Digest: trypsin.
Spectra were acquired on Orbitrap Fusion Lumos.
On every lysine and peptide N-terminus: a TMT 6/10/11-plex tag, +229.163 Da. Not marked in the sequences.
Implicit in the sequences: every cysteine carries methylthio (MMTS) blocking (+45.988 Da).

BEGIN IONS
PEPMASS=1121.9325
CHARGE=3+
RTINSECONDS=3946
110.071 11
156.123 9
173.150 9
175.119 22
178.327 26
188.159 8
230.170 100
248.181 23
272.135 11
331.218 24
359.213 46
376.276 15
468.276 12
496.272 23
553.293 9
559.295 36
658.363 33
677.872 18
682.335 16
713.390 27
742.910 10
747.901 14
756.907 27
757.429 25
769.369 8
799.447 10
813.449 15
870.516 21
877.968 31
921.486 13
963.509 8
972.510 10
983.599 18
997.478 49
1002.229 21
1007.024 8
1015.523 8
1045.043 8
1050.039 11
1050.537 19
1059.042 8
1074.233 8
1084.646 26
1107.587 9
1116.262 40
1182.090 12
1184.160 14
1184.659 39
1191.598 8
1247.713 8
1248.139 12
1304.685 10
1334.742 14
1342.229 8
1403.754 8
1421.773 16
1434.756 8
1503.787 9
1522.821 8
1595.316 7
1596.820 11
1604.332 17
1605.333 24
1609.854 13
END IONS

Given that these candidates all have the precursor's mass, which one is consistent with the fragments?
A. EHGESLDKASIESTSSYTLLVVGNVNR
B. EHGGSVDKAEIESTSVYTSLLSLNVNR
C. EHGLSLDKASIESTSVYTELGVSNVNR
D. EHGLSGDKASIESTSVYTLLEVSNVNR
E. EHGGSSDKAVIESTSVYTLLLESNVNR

Answer: A
Matched b and y ion counts: 28 for A, 6 for B, 6 for C, 6 for D and 7 for E.

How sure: confident
Ion assignments: [(230.170, "intact tag"), (997.478, "b7"), (359.213, "b1"), (1116.262, "p-NH3+++"), (1184.659, "y20++ iso1"), (559.295, "y5"), (658.363, "y6"), (877.968, "b12++"), (713.390, "b9++"), (756.907, "b10++"), (1084.646, "y10"), (757.429, "y7"), (331.218, "a1"), (496.272, "b2"), (175.119, "y1"), (870.516, "y8"), (1050.537, "b16-NH3++"), (677.872, "b8++"), (983.599, "y9"), (1421.773, "y13"), (682.335, "b4"), (813.449, "b11++"), (1334.742, "y12"), (747.901, "b10-H2O++"), (1184.160, "y20++"), (921.486, "b13++"), (1609.854, "y15"), (1182.090, "b18-H2O++"), (468.276, "a2"), (1050.039, "b16-H2O++"), (272.135, "y2-NH3"), (110.071, "immonium H"), (553.293, "b3"), (1059.042, "b16++"), (1434.756, "y25++"), (1015.523, "b15++"), (769.369, "b5"), (1247.713, "y11"), (1403.754, "y13-H2O"), (1522.821, "y14")]